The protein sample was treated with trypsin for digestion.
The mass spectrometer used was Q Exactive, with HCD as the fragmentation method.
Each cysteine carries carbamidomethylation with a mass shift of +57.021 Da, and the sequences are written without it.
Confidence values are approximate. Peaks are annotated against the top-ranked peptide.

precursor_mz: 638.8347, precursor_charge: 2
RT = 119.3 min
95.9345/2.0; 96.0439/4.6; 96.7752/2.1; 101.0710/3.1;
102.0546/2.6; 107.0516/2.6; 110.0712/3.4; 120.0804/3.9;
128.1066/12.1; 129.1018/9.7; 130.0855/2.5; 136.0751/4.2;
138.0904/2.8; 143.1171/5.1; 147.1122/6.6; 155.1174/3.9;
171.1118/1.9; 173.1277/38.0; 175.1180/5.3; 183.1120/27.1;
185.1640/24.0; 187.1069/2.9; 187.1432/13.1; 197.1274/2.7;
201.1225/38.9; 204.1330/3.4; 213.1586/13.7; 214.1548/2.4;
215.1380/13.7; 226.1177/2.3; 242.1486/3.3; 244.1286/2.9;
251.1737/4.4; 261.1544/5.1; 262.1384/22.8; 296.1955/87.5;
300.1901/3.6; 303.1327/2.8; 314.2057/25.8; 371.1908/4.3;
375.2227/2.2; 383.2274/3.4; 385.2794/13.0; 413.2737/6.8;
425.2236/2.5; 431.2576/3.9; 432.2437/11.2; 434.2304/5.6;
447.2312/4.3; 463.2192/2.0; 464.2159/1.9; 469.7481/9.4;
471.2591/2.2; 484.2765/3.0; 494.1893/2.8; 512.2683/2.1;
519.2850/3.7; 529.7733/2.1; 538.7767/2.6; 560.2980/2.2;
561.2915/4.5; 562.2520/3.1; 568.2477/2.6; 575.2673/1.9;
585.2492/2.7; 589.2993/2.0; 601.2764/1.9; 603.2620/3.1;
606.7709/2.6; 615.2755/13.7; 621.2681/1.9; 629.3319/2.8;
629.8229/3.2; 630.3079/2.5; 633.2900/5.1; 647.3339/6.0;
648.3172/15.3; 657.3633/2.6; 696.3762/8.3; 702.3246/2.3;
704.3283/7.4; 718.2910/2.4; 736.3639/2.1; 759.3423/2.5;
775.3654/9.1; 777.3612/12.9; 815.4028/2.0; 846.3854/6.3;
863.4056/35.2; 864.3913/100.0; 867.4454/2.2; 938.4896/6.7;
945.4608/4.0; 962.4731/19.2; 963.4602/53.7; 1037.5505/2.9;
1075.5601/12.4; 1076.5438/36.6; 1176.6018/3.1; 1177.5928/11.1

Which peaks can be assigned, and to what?
147.1122 is y1 | 262.1384 is y2 | 375.2227 is y3 | 432.2437 is y4 | 561.2915 is y5 | 648.3172 is y6 | 777.3612 is y7 | 864.3913 is y8 | 963.4602 is y9 | 1076.5438 is y10 | 538.7767 is y10 2+ | 1177.5928 is y11 | 589.2993 is y11 2+ | 201.1225 is b2 | 314.2057 is b3 | 413.2737 is b4 | 129.1018 is y1-H2O | 130.0855 is y1-NH3 | 244.1286 is y2-H2O | 630.3079 is y6-H2O | 759.3423 is y7-H2O | 846.3854 is y8-H2O | 529.7733 is y10-H2O 2+ | 183.1120 is b2-H2O | 296.1955 is b3-H2O | 173.1277 is a2 | 385.2794 is a4 | 629.8229 is precursor-H2O 2+ | 143.1171 is internal GL-CO | 171.1118 is internal GL | 185.1640 is internal LV-CO | 187.1069 is internal VS | 187.1432 is internal TL-CO | 197.1274 is internal TL-H2O | 213.1586 is internal LV | 215.1380 is internal TL | 300.1901 is internal LVS | 102.0546 is imm. E

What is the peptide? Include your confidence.
VTLVSESEGLN(deam)K (very strong)

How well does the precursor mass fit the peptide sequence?
m/z (calc) = 638.8352; error = -0.8 ppm.

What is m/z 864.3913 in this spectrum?
What appears at m/z 864.3913 is y8, namely the last 8 residues (SESEGLNK), charge 1+.

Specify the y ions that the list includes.
y1, y2, y3, y4, y5, y6, y7, y8, y9, y10 and y11.

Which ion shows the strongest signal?
That's y8 at m/z 864.3913, in other words the last 8 residues (SESEGLNK), charge 1+.